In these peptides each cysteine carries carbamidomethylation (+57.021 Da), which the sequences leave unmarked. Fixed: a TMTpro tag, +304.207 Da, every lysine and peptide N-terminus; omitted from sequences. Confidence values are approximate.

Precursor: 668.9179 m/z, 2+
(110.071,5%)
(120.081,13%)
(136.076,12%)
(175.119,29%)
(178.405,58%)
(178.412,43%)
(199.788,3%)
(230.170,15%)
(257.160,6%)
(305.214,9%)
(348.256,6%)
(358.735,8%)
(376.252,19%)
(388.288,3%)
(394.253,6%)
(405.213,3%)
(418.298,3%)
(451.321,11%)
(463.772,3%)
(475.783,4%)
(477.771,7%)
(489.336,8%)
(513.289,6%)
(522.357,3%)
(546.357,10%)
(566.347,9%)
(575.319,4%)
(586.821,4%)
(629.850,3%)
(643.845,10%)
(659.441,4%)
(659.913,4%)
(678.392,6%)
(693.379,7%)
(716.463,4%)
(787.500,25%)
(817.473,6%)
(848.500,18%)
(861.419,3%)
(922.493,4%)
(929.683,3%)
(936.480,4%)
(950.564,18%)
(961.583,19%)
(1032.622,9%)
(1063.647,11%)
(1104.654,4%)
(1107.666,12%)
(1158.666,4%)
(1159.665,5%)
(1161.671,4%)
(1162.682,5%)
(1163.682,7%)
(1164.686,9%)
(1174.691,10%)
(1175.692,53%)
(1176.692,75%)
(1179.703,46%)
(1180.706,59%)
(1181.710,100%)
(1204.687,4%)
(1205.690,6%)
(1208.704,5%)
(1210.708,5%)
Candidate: AIGIGAYLVR
Estimated probability: 99%
Other candidates: n/a
Molecular formula: C56[13C]7H106N14[15N]2O15
Calculated mass: 1335.8199 Da
Mass error: +1.0 ppm
Share of listed intensity explained: 24%
Cleavages seen: 9 of 9
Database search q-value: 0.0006
Measured neutral mass: 1335.821 Da
Residues the ladder does not order: none
Labelled peaks:
136.076 immonium Y
175.119 y1
257.160 y2-NH3
305.214 whole tag
348.256 a1
376.252 b1
405.213 IGAY internal
489.336 b2
546.357 b3
659.441 b4
659.913 prec-H2O^2
678.392 y6
716.463 b5
787.500 b6
848.500 y8
950.564 b7
961.583 y9
1063.647 b8

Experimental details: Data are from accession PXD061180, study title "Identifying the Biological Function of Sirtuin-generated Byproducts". Derived from Homo sapiens. Recorded for this sample: strain: HCT116; material: cell lysate; extract: soluble fraction after 48-58 °C heat gradient; multiplexed treatments: water control, O-acetyl-ADP-ribose, ADP-ribose, nicotinamide, NAD, AMP (1 mM each). The peptides come from proteins digested with trypsin. Spectra were acquired by HCD fragmentation; the instrument was Orbitrap Fusion Lumos.